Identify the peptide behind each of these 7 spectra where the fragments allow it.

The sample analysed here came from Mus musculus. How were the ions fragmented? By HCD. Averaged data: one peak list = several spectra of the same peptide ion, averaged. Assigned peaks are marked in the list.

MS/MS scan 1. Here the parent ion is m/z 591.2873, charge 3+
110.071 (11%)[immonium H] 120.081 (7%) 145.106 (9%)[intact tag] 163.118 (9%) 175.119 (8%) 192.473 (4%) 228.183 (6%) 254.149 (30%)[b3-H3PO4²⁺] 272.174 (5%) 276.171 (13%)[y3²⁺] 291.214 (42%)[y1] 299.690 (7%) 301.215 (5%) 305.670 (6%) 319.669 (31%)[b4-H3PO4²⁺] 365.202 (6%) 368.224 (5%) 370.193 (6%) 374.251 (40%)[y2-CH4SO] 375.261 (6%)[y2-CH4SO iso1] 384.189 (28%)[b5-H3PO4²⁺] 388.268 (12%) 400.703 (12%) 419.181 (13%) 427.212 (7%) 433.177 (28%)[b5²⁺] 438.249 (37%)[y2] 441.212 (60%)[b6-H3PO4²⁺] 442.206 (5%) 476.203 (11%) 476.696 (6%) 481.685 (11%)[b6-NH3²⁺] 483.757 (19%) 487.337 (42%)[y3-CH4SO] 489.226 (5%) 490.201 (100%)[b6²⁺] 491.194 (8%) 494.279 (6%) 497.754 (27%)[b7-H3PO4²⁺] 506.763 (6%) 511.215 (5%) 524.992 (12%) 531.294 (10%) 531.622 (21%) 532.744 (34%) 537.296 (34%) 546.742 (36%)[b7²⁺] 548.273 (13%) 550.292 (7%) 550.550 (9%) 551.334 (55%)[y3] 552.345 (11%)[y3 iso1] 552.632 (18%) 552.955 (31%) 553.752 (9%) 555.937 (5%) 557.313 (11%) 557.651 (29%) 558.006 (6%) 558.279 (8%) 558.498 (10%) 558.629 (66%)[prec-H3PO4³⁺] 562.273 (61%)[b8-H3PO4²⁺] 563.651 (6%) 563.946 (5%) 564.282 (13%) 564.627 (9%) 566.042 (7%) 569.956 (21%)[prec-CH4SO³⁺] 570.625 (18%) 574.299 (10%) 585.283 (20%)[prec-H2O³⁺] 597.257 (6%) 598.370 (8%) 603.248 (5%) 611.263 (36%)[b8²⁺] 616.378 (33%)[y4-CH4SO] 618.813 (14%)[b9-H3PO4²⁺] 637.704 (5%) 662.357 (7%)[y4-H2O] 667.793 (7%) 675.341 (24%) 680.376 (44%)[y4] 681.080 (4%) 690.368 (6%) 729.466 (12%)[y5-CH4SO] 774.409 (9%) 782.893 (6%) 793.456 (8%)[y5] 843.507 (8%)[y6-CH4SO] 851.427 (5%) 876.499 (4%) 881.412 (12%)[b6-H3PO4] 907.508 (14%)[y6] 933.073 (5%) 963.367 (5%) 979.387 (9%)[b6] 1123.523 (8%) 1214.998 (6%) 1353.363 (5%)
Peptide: [iTRAQ4plex]-RHS[Phospho]MENLELM[Oxidation]K[iTRAQ4plex] (99%)
Theoretical neutral mass: 1770.8402 Da | Protein match: G-protein-signaling modulator 2 (Gpsm2, Q8VDU0) | Order taken from the database: R1-E5

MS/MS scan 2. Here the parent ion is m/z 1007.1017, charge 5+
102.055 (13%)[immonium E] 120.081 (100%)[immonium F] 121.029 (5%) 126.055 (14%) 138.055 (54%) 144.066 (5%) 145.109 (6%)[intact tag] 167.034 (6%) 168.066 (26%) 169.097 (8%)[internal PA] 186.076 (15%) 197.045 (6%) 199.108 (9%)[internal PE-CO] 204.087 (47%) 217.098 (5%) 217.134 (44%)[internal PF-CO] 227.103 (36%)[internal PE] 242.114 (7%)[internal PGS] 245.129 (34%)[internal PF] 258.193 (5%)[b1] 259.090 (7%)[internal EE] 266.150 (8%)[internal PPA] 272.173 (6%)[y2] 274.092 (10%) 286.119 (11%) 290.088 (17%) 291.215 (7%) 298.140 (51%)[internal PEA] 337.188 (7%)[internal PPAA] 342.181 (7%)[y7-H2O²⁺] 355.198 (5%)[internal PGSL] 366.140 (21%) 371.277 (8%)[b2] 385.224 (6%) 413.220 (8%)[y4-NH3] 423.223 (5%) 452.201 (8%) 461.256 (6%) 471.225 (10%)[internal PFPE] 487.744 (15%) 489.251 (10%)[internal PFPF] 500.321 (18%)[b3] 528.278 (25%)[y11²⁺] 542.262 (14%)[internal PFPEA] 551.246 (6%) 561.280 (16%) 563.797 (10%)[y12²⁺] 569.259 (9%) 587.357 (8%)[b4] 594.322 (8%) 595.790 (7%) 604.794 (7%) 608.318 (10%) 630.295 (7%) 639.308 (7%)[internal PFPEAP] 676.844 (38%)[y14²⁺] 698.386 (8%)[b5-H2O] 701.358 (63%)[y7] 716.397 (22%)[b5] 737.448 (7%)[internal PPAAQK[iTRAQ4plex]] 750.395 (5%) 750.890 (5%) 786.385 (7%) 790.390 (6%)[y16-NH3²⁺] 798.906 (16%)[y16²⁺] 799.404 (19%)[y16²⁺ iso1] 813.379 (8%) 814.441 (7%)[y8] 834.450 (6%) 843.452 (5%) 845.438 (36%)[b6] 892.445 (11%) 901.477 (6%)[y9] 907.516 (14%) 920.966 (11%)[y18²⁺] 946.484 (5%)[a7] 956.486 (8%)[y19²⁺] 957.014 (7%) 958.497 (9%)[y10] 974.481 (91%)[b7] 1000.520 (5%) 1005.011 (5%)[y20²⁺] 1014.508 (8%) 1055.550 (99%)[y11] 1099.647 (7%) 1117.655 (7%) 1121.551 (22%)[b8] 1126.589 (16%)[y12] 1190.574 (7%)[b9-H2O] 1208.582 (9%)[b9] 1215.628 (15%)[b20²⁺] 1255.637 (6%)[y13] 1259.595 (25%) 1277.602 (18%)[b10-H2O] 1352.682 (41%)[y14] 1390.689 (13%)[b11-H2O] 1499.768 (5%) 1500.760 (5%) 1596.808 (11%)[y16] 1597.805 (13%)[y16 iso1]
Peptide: [iTRAQ4plex]-IIESEEEFSSLPPAAQK[iTRAQ4plex]TSPIPESS[Phospho]PAPFPFPEAPGSLPSSSAPR (55%) or [iTRAQ4plex]-IIESEEEFSSLPPAAQK[iTRAQ4plex]TSPIPES[Phospho]SPAPFPFPEAPGSLPSSSAPR (15%) or [iTRAQ4plex]-IIESEEEFSSLPPAAQK[iTRAQ4plex]TS[Phospho]PIPESSPAPFPFPEAPGSLPSSSAPR (15%) or [iTRAQ4plex]-IIESEEEFSS[Phospho]LPPAAQK[iTRAQ4plex]TSPIPESSPAPFPFPEAPGSLPSSSAPR (10%)
Same sequence; the site is what is uncertain.
Protein match: Rho GTPase-activating protein 31 (Arhgap31, A6X8Z5)

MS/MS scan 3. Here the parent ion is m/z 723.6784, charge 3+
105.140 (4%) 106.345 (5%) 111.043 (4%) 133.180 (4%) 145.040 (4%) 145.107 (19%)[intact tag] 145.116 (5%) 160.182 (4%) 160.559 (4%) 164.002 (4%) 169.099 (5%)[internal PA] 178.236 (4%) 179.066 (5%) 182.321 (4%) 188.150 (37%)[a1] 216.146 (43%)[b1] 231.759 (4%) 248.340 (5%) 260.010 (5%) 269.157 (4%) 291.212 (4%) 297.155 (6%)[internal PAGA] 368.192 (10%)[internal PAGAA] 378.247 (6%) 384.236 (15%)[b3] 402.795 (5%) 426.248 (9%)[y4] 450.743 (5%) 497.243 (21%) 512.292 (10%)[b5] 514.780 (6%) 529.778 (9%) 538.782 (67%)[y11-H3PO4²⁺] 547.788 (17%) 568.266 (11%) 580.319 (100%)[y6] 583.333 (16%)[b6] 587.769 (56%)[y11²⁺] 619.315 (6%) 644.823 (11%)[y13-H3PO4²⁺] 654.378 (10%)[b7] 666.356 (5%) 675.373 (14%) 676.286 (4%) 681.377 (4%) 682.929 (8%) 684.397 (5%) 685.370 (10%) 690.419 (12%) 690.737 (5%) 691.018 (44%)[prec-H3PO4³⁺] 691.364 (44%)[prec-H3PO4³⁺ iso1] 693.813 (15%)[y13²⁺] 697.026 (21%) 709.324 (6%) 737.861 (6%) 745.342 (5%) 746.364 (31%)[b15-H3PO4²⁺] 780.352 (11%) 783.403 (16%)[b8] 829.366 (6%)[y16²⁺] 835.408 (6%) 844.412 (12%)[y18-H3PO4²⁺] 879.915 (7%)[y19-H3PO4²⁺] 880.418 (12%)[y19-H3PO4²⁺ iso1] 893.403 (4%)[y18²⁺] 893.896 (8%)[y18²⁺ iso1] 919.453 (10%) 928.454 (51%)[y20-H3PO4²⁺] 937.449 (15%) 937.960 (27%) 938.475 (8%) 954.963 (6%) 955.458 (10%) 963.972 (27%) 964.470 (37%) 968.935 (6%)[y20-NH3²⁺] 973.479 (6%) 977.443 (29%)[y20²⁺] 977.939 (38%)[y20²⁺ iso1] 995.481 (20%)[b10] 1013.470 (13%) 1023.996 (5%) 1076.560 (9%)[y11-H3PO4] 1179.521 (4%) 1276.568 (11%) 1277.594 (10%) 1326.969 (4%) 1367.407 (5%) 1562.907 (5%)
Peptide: [iTRAQ4plex]-APAGAAAEPDPSRSS[Phospho]PGPGPR (80%) or [iTRAQ4plex]-APAGAAAEPDPSRS[Phospho]SPGPGPR (10%) or [iTRAQ4plex]-APAGAAAEPDPS[Phospho]RSSPGPGPR (10%)
Same sequence; the site is what is uncertain.
Protein match: Zinc finger protein ZFPM1 (Zfpm1, O35615)

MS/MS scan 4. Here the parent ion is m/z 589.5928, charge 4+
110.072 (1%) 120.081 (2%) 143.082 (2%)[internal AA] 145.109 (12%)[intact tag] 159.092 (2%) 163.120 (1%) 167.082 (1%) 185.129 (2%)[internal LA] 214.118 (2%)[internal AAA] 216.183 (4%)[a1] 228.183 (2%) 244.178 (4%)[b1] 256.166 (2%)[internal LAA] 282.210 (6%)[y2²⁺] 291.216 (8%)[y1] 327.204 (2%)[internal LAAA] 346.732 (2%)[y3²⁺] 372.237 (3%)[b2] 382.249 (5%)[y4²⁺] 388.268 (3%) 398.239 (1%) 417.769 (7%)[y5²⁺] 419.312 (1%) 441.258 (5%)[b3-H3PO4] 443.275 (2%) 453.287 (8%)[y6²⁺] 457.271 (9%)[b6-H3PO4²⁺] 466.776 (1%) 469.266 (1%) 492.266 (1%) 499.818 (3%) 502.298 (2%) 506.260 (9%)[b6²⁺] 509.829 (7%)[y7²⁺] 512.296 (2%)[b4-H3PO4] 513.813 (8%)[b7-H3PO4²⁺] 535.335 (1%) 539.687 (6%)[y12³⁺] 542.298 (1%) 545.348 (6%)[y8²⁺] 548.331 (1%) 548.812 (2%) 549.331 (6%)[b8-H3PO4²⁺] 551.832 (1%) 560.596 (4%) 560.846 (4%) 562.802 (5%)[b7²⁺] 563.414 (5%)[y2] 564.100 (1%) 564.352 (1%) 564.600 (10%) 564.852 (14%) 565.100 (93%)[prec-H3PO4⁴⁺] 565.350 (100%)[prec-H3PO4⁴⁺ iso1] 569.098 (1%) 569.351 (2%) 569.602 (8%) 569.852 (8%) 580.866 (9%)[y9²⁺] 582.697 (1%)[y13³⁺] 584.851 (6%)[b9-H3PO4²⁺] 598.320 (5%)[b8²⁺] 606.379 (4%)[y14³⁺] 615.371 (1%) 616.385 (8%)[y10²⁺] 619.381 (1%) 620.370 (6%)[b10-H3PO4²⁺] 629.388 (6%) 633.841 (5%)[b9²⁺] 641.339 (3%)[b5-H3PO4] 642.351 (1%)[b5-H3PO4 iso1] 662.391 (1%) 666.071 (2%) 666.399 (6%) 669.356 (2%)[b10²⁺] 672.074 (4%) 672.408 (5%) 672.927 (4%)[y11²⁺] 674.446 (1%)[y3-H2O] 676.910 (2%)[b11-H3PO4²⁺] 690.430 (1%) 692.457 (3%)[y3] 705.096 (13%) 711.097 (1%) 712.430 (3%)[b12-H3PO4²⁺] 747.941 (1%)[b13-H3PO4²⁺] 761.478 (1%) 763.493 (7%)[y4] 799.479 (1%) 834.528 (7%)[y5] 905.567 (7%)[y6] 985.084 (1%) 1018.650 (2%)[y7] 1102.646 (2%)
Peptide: [iTRAQ4plex]-VQS[Phospho]AEK[iTRAQ4plex]LAAALAAAEK[iTRAQ4plex]K[iTRAQ4plex] (99%)
Theoretical neutral mass: 2354.3422 Da | Protein match: Microtubule-associated serine/threonine-protein kinase 2 (Mast2, Q60592) | Order taken from the database: none

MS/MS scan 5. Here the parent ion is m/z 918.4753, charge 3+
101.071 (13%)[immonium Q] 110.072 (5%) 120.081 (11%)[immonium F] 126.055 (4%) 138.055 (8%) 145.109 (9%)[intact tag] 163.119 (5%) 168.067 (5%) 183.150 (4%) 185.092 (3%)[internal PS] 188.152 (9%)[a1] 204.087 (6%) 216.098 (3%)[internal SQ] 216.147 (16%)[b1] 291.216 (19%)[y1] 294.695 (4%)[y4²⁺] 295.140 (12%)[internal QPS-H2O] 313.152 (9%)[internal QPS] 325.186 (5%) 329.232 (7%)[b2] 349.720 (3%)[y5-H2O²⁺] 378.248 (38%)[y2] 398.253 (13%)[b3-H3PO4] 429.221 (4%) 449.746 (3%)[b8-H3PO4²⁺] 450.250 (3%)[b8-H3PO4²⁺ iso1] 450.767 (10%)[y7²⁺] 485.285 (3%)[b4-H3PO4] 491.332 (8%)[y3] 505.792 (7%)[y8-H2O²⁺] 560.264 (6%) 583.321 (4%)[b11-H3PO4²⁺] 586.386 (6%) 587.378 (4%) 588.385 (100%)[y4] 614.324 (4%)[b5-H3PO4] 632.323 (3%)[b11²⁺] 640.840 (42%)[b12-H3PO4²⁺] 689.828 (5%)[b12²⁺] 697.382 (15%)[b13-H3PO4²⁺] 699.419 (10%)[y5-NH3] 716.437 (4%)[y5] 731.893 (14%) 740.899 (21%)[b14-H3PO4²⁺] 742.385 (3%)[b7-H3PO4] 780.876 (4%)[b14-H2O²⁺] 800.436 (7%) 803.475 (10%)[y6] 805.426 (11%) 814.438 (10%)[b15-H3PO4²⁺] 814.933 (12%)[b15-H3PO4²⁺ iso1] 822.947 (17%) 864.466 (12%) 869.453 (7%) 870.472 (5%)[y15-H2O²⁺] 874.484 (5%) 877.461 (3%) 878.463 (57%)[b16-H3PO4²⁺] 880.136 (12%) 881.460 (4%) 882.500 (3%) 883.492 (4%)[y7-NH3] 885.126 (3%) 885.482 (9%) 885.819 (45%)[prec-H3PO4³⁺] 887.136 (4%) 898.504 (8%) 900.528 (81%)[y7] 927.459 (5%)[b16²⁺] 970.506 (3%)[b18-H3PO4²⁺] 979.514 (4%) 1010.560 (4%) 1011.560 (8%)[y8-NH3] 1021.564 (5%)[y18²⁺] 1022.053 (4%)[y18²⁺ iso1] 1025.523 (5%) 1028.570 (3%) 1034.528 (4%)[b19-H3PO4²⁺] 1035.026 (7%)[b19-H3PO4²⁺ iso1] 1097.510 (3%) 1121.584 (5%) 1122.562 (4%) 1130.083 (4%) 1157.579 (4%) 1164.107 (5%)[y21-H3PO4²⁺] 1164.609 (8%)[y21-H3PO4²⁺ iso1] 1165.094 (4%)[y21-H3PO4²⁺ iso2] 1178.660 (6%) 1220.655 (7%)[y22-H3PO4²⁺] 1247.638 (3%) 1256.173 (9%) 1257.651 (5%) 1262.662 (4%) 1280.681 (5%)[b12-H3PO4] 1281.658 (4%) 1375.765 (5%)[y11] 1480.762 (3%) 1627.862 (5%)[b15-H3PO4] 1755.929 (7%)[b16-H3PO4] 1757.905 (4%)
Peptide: [iTRAQ4plex]-AIS[Phospho]SEGARPAVDLSFQPSQPLSK[iTRAQ4plex] (80%) or [iTRAQ4plex]-AISS[Phospho]EGARPAVDLSFQPSQPLSK[iTRAQ4plex] (15%)
Same sequence; the site is what is uncertain.
Protein match: Tuberin (Tsc2, Q61037)

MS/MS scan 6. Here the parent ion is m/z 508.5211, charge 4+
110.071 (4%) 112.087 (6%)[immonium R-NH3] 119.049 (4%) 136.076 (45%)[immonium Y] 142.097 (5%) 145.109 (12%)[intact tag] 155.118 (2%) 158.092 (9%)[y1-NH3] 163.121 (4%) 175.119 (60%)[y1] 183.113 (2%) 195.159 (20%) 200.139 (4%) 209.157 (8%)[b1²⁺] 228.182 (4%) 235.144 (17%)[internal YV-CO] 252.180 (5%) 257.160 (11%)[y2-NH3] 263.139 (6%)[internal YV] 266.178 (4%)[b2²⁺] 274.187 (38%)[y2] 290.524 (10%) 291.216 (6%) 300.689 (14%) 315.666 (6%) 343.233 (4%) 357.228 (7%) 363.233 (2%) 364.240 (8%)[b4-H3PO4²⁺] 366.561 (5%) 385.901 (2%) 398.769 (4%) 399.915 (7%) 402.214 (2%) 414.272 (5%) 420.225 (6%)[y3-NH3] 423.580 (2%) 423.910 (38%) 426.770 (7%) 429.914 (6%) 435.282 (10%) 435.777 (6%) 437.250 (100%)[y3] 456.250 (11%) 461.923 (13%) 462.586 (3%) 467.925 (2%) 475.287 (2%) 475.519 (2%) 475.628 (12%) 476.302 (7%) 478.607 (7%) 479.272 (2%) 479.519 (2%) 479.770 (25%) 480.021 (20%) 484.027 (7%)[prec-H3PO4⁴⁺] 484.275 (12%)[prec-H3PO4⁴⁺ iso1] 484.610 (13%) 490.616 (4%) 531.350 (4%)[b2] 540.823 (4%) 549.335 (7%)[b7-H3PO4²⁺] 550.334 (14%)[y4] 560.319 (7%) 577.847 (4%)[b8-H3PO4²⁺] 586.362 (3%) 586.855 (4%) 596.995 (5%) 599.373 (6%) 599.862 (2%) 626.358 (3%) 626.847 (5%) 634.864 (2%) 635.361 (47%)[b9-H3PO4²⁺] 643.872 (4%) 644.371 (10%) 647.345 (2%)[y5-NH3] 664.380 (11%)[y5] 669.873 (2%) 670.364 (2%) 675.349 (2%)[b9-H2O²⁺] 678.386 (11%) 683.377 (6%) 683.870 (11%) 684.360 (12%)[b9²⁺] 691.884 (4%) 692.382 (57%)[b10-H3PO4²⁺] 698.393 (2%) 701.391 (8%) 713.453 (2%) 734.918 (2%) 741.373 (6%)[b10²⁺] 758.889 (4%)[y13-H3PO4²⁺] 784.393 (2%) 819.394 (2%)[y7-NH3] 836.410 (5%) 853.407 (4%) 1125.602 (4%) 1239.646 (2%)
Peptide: [iTRAQ4plex]-K[iTRAQ4plex]NT[Phospho]LRVDGDNIYVR (99%)
Theoretical neutral mass: 2030.0554 Da | Protein match: Band 4.1-like protein 2 (Epb41l2, O70318) | Order taken from the database: T3-D9

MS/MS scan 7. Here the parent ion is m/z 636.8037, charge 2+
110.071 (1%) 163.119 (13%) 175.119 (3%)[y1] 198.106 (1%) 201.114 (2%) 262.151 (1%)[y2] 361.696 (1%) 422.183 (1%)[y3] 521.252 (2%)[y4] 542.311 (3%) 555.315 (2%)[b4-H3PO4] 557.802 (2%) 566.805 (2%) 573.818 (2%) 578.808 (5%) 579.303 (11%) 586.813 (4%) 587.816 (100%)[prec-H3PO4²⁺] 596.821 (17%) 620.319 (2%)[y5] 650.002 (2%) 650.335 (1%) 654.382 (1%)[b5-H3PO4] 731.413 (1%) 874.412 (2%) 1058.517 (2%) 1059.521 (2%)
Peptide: [iTRAQ4plex]-RQGS[Phospho]VVC[Carbamidomethyl]SR (99%)
Theoretical neutral mass: 1271.5928 Da | Protein match: FERM domain-containing protein 8 (Frmd8, Q3UFK8) | Order taken from the database: R1-S4